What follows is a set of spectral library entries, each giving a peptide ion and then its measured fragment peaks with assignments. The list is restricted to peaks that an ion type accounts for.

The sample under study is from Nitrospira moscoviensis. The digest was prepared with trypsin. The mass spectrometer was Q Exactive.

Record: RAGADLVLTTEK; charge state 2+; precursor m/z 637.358
mass=102.0558, height=11.9 <immonium E>
mass=129.1026, height=100.0 <y1-H2O>
mass=130.0867, height=43.0 <y1-NH3>
mass=147.1130, height=83.7 <y1>
mass=258.1441, height=23.1 <y2-H2O>
mass=276.1572, height=10.1 <y2>
mass=377.2036, height=19.8 <y3>
mass=471.2307, height=29.0 <b5>
mass=478.2523, height=13.5 <y4>
mass=584.3189, height=12.3 <b6>
mass=591.3279, height=11.9 <y5>
mass=683.3798, height=40.8 <b7>
mass=796.4669, height=22.2 <b8>
Probability: 99%